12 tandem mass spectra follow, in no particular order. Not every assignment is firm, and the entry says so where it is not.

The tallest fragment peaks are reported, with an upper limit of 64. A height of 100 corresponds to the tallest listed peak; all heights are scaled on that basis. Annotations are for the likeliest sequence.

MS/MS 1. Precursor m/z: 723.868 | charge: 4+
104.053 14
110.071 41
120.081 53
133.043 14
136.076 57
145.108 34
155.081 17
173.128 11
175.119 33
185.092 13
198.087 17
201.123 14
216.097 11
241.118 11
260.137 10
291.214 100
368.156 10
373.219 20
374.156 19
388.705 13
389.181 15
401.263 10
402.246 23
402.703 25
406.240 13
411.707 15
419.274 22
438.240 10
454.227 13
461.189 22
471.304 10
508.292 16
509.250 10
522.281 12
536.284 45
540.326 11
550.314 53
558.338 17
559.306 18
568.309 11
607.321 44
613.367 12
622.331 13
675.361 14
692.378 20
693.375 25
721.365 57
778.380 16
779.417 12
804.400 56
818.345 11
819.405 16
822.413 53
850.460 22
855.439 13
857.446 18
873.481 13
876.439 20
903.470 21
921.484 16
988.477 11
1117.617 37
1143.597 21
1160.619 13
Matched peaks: y1 = 291.214 | b5 = 721.365 | imm(Y) = 136.076 | b6-H2O = 804.400 | y3 = 550.314 | b6 = 822.413 | b3 = 536.284 | b4 = 607.321 | whole tag = 145.108 | y2-NH3 = 402.246 | y2 = 419.274 | b7-H2O = 903.470 | y15-H2O++ = 876.439 | b2 = 373.219 | internal PG = 155.081 | internal NT-H2O = 198.087 | b7 = 921.484 | a3 = 508.292 | imm(M) = 104.053 | internal TV = 201.123 | internal PGIAD = 454.227 | internal TV-CO = 173.128 | internal NT = 216.097 | y2-H2O = 401.263 | b1 = 260.137
Call: [iTRAQ4plex]-DLYANTVLSGGTTMYPGIADRMQK[iTRAQ4plex] via the M+2 peak [0.45]; alternatively [iTRAQ4plex]-DLYANTVLSGGTTMYPGLADRMQK[iTRAQ4plex] via the M+2 peak [0.45]
The sequence fits with Ile and with Leu.

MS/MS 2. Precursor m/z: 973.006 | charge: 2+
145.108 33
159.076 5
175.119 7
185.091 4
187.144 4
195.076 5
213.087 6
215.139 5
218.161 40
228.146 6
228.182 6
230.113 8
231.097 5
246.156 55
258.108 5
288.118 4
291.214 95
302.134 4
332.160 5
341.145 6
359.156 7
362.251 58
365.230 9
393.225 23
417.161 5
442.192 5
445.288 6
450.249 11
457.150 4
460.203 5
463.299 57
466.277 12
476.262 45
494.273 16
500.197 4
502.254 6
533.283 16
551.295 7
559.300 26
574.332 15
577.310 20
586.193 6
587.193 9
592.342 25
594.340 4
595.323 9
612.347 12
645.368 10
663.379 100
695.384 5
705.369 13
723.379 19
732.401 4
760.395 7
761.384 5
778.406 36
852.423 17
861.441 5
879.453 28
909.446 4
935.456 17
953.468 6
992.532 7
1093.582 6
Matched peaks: y5 = 663.379 | y1 = 291.214 | y2 = 362.251 | y3 = 463.299 | b1 = 246.156 | b3-H2O = 476.262 | a1 = 218.161 | y6 = 778.406 | whole tag = 145.108 | y7 = 879.453 | y4 = 592.342 | b2 = 393.225 | b4-H2O = 577.310 | b5 = 723.379 | b6 = 852.423 | b7-H2O = 935.456 | b3 = 494.273 | y4-H2O = 574.332 | b5-H2O = 705.369 | a3 = 466.277 | y5-H2O = 645.368 | b4 = 595.323 | a2 = 365.230 | internal TQ = 230.113 | internal TQE = 359.156 | y6-H2O = 760.395 | y8 = 992.532 | y9 = 1093.582 | internal TQE-H2O = 341.145 | internal ET-H2O = 213.087 | y3-H2O = 445.288 | b7 = 953.468 | internal QE = 258.108 | internal TI = 215.139 | y6-NH3 = 761.384 | y7-H2O = 861.441 | internal TN[Deamidated]AE = 417.161 | internal ET = 231.097 | a5 = 695.384 | internal TTQE = 460.203 | internal TN[Deamidated]A = 288.118 | internal AET = 302.134 | internal TI-CO = 187.144
Call: [iTRAQ4plex]-TFTTQETITN[Deamidated]AETAK[iTRAQ4plex] [0.99]
Elemental formula: C78[13C]6H137N19[15N]2O31
Backbone bonds with an ion: 14 of 14
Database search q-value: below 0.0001

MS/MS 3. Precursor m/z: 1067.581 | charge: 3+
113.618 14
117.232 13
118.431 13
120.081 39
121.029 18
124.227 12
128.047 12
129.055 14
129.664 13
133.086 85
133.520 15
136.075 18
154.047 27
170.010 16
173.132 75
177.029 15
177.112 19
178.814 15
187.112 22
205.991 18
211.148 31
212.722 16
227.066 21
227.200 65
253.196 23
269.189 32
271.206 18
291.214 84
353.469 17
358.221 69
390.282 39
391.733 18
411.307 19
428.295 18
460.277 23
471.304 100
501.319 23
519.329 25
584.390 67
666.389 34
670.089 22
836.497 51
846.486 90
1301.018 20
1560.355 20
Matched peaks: b3 = 471.304 | b6 = 846.486 | y1 = 291.214 | b2 = 358.221 | b4 = 584.390 | y6 = 836.497 | imm(F) = 120.081 | y2 = 390.282 | y4 = 666.389 | y3 = 519.329 | y3-H2O = 501.319
Call: [iTRAQ4plex]-NVLIFDLGGGTFDVSILTIEDGIFEVK[iTRAQ4plex] via the M+1 peak [0.90]
Elemental formula: C143[13C]6H235N31[15N]2O44
Backbone bonds with an ion: 9 of 26
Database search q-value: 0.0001

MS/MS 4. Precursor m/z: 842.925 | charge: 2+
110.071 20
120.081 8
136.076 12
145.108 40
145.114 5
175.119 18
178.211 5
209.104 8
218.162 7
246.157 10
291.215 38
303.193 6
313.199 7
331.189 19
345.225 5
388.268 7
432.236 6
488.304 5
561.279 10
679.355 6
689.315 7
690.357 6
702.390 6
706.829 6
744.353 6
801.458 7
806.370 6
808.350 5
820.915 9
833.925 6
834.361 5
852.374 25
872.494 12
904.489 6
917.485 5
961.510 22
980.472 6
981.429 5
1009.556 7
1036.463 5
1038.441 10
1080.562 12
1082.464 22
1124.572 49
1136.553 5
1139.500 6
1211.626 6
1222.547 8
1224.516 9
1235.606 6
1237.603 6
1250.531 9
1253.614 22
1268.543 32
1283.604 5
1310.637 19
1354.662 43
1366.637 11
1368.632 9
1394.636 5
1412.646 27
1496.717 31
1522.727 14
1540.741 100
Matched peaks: y8 = 1124.572 | y10 = 1354.662 | whole tag = 145.108 | y1 = 291.215 | y9 = 1253.614 | y7 = 961.510 | b1 = 331.189 | imm(Y) = 136.076 | a10 = 1366.637 | b3 = 561.279 | imm(F) = 120.081 | y4 = 690.357 | p-H2O++ = 833.925 | y9-H2O = 1235.606 | a1 = 303.193 | y6 = 904.489 | b2 = 432.236 | b10 = 1394.636
Call: [iTRAQ4plex]-WTEYGLTFTEK[iTRAQ4plex] with a sodium ion in place of a proton (+21.982 Da) (unlocalised) [0.90]
From protein: Non-selective voltage-gated ion channel VDAC1 (Vdac1, Q60932)
Location: 77-87

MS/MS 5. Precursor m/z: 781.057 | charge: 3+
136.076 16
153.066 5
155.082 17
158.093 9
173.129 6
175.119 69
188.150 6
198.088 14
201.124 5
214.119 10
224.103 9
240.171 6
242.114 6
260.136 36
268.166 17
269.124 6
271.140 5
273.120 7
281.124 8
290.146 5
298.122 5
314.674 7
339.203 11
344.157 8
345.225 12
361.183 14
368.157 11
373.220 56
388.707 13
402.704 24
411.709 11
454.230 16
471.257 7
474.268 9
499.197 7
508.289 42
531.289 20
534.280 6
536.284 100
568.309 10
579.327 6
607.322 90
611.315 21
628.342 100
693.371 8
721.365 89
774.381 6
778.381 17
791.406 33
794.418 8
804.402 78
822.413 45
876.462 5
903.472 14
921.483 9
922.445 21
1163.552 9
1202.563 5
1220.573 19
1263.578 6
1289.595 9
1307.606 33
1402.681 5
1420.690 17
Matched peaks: b3 = 536.284 | y6 = 628.342 | b4 = 607.322 | b5 = 721.365 | b6-H2O = 804.402 | y1 = 175.119 | b2 = 373.220 | b6 = 822.413 | a3 = 508.289 | b1 = 260.136 | y7 = 791.406 | y13 = 1307.606 | y8 = 922.445 | y6-NH3 = 611.315 | y5 = 531.289 | y12 = 1220.573 | internal PG = 155.082 | y14 = 1420.690 | internal PGI = 268.166 | imm(Y) = 136.076 | internal PGIAD = 454.230 | b7-H2O = 903.472 | internal GGT[Dehydrated] = 198.088 | y3 = 361.183 | a2 = 345.225 | internal PGIA = 339.203 | y13-H2O = 1289.595 | internal GT[Dehydrated]T-H2O = 224.103 | y11 = 1163.552 | b7 = 921.483 | y4 = 474.268 | y1-NH3 = 158.093 | a6 = 794.418 | a5 = 693.371 | y3-NH3 = 344.157 | y6++ = 314.674 | y2-NH3 = 273.120 | internal TV-CO = 173.129 | y7-NH3 = 774.381 | a4 = 579.327 | internal GT[Dehydrated]T = 242.114 | internal TV = 201.124 | y12-H2O = 1202.563 | y2 = 290.146
Call: [iTRAQ4plex]-DLYANTVLSGGT[Dehydrated]TMYPGIADR [0.30]; alternatively [iTRAQ4plex]-DLYANTVLSGGT[Dehydrated]TMYPGLADR [0.30]; alternatively [iTRAQ4plex]-DLYANTVLSGGTT[Dehydrated]MYPGIADR [0.30]

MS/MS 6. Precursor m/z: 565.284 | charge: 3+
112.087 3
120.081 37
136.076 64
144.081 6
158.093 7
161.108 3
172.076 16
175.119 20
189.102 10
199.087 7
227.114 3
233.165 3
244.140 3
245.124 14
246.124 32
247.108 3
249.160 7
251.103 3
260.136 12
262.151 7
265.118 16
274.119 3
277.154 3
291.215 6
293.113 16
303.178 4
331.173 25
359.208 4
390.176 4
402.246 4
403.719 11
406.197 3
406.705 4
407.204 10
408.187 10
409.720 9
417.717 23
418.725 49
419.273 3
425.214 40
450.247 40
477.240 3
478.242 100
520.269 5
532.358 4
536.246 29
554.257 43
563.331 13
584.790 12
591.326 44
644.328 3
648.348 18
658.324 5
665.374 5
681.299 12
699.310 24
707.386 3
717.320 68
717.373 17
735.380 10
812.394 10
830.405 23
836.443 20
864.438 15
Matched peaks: -
Call: not identified

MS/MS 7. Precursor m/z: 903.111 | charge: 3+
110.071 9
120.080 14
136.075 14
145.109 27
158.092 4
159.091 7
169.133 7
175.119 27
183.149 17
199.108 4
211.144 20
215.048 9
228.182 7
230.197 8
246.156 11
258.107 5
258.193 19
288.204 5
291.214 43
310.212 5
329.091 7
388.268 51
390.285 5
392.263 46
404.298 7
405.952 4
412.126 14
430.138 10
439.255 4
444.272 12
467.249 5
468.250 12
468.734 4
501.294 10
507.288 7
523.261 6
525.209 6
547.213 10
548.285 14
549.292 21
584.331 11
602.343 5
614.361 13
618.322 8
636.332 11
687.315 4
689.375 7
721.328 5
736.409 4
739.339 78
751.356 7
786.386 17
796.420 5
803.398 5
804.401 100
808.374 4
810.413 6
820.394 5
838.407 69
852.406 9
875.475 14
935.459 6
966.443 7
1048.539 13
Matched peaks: b5 = 739.339 | b6 = 838.407 | y2 = 392.263 | y1 = 291.214 | whole tag = 145.109 | imm(Y) = 136.075 | imm(F) = 120.080 | b8 = 1048.539 | b1 = 246.156 | y4 = 636.332 | y6 = 852.406 | y4-H2O = 618.322 | y7 = 966.443 | y3 = 507.288 | y5 = 751.356 | b7 = 935.459 | b3 = 523.261 | a6 = 810.413 | internal VPL = 310.212 | b6-H2O = 820.394 | b5-H2O = 721.328
Call: [iTRAQ4plex]-TYNTDVPLVLMNSFNTDEDTK[iTRAQ4plex] via the M+2 peak [0.80]; alternatively [iTRAQ4plex]-TYNTDVPLVLMN[Deamidated]SFNTDEDTK[iTRAQ4plex] via the M+1 peak [0.20]
A deamidated peptide is hard to tell from a heavier isotope of the unmodified one.
From protein: UTP--glucose-1-phosphate uridylyltransferase (Ugp2, Q91ZJ5)
Location: 152-172

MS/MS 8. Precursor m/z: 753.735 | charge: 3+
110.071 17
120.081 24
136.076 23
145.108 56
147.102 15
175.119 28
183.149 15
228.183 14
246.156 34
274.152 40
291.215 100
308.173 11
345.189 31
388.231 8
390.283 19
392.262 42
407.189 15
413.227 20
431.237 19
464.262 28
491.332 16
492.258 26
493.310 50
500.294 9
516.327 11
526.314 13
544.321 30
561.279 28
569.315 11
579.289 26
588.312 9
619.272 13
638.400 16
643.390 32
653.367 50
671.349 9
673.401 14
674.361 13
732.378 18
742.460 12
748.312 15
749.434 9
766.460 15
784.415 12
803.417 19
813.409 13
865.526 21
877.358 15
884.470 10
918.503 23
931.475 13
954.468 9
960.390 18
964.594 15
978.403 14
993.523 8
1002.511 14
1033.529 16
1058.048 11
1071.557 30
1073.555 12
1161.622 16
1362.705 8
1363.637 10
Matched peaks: y1 = 291.215 | whole tag = 145.108 | y10++ = 653.367 | y3 = 493.310 | y2 = 392.262 | b1 = 274.152 | a1 = 246.156 | b2 = 345.189 | b4-H2O = 561.279 | a3 = 464.262 | b4 = 579.289 | b3 = 492.258 | imm(F) = 120.081 | y8 = 918.503 | y9 = 1033.529 | b5-H2O = 674.361 | y12++ = 784.415 | y14++ = 884.470 | b9++ = 671.349 | b7 = 954.468 | internal DK[iTRAQ4plex] = 388.231 | y16++ = 993.523
Call: [iTRAQ4plex]-EAFSLFDK[iTRAQ4plex]DGDGT[Dehydrated]ITTK[iTRAQ4plex] [0.45]; alternatively [iTRAQ4plex]-EAFSLFDK[iTRAQ4plex]DGD[Dehydrated]GTITTK[iTRAQ4plex] [0.40]; alternatively something else [0.15]
Localization is not certain.

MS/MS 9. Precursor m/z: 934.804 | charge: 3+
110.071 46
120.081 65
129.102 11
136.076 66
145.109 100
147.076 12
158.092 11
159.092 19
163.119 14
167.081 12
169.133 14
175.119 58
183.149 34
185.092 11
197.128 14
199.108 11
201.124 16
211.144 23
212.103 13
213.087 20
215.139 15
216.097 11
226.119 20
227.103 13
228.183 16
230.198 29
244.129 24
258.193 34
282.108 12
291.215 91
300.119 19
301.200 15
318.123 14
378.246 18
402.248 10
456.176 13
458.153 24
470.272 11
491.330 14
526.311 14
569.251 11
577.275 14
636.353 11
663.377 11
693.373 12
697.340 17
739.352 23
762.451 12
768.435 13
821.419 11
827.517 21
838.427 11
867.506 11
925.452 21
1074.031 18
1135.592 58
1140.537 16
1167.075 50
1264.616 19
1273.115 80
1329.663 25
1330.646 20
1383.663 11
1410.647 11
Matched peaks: whole tag = 145.109 | y23++ = 1273.115 | imm(Y) = 136.076 | imm(F) = 120.081 | y10 = 1135.592 | y1 = 175.119 | y21++ = 1167.075 | b1 = 258.193 | a1 = 230.198 | internal SVG = 244.129 | y6 = 739.352 | y8 = 925.452 | internal SVG-H2O = 226.119 | internal PDS = 300.119 | y11 = 1264.616 | y19++ = 1074.031 | y2-NH3 = 318.123 | internal PDS-H2O = 282.108 | y4 = 569.251 | b3 = 470.272 | y7 = 838.427 | y1-NH3 = 158.092
Call: [iTRAQ4plex]-LPDSVTFEEGALIEPLSVGIYAC[Carbamidomethyl]R plus a sodium ion in place of a proton (+21.982 Da), site not determined [0.40]; alternatively something else [0.60]

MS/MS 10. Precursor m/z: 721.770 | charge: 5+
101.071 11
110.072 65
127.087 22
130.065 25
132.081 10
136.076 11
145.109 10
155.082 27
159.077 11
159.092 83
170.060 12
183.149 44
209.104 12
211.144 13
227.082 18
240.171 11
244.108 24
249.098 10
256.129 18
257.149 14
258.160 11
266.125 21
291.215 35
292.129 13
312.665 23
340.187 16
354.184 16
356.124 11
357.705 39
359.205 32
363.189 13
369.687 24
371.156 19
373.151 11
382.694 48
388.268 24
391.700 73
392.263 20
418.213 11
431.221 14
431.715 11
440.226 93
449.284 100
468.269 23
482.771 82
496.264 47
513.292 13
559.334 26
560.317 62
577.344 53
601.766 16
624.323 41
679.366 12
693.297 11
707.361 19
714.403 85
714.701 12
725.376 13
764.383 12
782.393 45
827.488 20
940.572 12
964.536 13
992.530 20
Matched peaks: y3 = 449.284 | b7++ = 440.226 | y5 = 714.403 | imm(W) = 159.092 | b6++ = 391.700 | imm(H) = 110.072 | y4-NH3 = 560.317 | y4 = 577.344 | b6-H2O++ = 382.694 | b3 = 496.264 | b6 = 782.393 | internal PI-CO = 183.149 | b4 = 624.323 | y5++ = 357.705 | y1 = 291.215 | b2 = 359.205 | internal GP = 155.082 | y4-H2O = 559.334 | internal WG = 244.108 | b4++ = 312.665 | a3 = 468.269 | internal GP-CO = 127.087 | internal HQ = 266.125 | y6 = 827.488 | y2 = 392.263 | b8 = 992.530 | b5-H2O = 707.361 | internal PGTN[Deamidated] = 371.156 | internal TGP = 256.129 | b5-H2O++ = 354.184 | b7-H2O++ = 431.221 | internal YQ = 292.129 | a8 = 964.536 | internal PI = 211.144 | b5++ = 363.189 | b5 = 725.376 | internal HA = 209.104 | b6-H2O = 764.383 | y7 = 940.572 | y18+++ = 714.701 | imm(Y) = 136.076 | internal WGE = 373.151 | b7-NH3++ = 431.715 | internal TG = 159.077 | imm(Q) = 101.071 | whole tag = 145.109
Call: [iTRAQ4plex]-VDHQTGPIVWGEPGTN[Deamidated]GQHAFYQLIHQGTK[iTRAQ4plex] [0.70]; alternatively [iTRAQ4plex]-VDHQTGPIVWGEPGTNGQHAFYQLIHQGTK[iTRAQ4plex] via the M+1 peak [0.05]; alternatively something else [0.25]
A deamidated peptide is hard to tell from a heavier isotope of the unmodified one.

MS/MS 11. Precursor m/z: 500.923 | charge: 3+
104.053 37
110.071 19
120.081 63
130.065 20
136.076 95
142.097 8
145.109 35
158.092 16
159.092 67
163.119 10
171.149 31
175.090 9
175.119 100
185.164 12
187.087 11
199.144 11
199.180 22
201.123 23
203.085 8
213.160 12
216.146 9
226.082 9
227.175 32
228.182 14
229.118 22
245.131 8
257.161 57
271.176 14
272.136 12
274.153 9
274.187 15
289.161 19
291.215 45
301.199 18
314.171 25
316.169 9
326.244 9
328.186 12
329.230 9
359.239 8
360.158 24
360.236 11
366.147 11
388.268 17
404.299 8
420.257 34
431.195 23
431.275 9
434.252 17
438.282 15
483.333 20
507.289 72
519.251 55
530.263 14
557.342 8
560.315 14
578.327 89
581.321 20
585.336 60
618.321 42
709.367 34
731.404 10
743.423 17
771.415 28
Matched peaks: imm(Y) = 136.076 | y4 = 578.327 | y3 = 507.289 | imm(M) = 104.053 | whole tag = 145.109 | y2 = 420.257 | y5 = 709.367 | a2 = 171.149 | b3 = 314.171 | internal DLM = 360.158 | internal DLMA = 431.195 | y4-H2O = 560.315 | internal VDL = 328.186 | b2 = 199.144 | internal MAY = 366.147 | internal ASK[iTRAQ4plex] = 431.275 | internal LMA = 316.169
Call: VVDLMAYMASK[iTRAQ4plex]E [0.99]
Elemental formula: C63[13C]3H109N14[15N]O20S2
Backbone bonds with an ion: 6 of 11
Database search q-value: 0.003

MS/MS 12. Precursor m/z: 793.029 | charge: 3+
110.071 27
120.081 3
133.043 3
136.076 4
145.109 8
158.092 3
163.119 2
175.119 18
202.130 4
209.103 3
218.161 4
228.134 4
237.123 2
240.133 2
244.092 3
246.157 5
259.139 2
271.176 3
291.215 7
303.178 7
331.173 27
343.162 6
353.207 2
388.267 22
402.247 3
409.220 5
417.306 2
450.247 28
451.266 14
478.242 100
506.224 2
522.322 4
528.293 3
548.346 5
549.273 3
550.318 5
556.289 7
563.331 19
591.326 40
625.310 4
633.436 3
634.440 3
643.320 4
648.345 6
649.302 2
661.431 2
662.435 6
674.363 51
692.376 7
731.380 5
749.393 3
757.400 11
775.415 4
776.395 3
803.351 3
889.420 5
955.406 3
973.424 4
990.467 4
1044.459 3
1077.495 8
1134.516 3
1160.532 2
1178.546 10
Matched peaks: imm(H) = 110.071 | y1 = 175.119 | y12 = 1178.546 | y11 = 1077.495 | whole tag = 145.109 | b3 = 556.289 | b1 = 246.157 | y9 = 889.420 | b2 = 409.220 | b4-H2O = 625.310 | b4 = 643.320 | b7-H2O = 973.424 | y10 = 990.467 | a1 = 218.161 | imm(Y) = 136.076 | a3 = 528.293 | y1-NH3 = 158.092 | b8-H2O = 1044.459 | b5 = 803.351 | imm(F) = 120.081 | imm(C(cam)) = 133.043 | y2-NH3 = 259.139 | y13-H2O++ = 649.302 | y12-H2O = 1160.532
Call: [iTRAQ4plex]-TYFSC[Carbamidomethyl]TSAHTSTGDGT[Dehydrated]AMVTR [0.40]; alternatively [iTRAQ4plex]-TYFSC[Carbamidomethyl]TSAHTSTGD[Dehydrated]GTAMVTR [0.35]; alternatively [iTRAQ4plex]-TYFSC[Carbamidomethyl]TSAHTSTGDGTAMVT[Dehydrated]R [0.05]; alternatively something else [0.20]
Localization is not certain.

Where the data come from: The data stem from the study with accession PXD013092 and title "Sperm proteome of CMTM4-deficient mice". Sample species: Mus musculus. Sample conditions: material: sperm; itraq mix: Cmtm4 knockout and wild type. Proteolytic enzyme: trypsin. Measurements were performed with Q Exactive as the instrument.